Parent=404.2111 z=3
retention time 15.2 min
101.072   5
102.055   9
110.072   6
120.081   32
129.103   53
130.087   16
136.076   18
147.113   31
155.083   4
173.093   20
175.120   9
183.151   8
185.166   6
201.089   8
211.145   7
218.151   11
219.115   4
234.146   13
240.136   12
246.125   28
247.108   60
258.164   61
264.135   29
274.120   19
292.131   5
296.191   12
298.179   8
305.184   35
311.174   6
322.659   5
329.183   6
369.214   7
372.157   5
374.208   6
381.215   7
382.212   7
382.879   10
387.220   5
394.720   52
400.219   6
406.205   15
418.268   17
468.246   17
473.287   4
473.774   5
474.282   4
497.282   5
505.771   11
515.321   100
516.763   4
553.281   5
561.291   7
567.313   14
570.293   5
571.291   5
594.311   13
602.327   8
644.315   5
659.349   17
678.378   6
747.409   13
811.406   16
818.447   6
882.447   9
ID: AEKAPM[Oxidation]VSFSK
Certainty: confident
Modified residues: oxidation on M6; Elemental formula: C53H87N13O17S; Theoretical neutral mass: 1209.6064 Da; Precursor error: +4.2 ppm; Cleavages seen: 9 of 10; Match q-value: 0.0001; Precursor neutral mass: 1209.611 Da; Residues whose order the peaks leave open: P5-M6
Fragment annotation:
147.113: y1
234.146: y2
381.215: y3
468.246: y4
567.313: y5
811.406: y7
406.205: y7²⁺
882.447: y8
505.771: y9²⁺
570.293: y10²⁺
201.089: b2
329.183: b3
400.219: b4
644.315: b6
322.659: b6²⁺
129.103: y1-H2O
130.087: y1-NH3
747.409: y7-CH4SO
374.208: y7-CH4SO²⁺
818.447: y8-CH4SO
473.774: y9-CH4SO²⁺
561.291: y10-H2O²⁺
311.174: b3-H2O
382.212: b4-H2O
240.136: b5-H2O²⁺
173.093: a2
382.879: precursor-CH4SO³⁺
102.055: imm E
120.081: imm F

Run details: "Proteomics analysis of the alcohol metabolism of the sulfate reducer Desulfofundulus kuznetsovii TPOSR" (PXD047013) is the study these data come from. The biological source of the sample is Desulfofundulus sp. TPOSR. The study asks which enzymes a newly isolated thermophilic sulfate reducer uses to oxidise methanol, since its methyl transferase operon is incomplete. Cells were grown with sulfate and methanol, ethanol or lactate as electron donor, in medium with or without cobalt and vitamin B12, and whole-cell proteomes were compared by label-free quantification. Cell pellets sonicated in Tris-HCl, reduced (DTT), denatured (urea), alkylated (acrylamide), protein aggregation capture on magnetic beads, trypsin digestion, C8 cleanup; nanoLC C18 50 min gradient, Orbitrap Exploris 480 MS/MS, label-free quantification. The sample: strain: TPOSR (DSM 110707); genome: GCF_011393055.1; material: cells; treatment: lactate (20 mM) as electron donor; time: mid-exponential phase. Protease for the digest: trypsin. Tandem mass spectra were obtained on Orbitrap Exploris 480 by means of HCD fragmentation.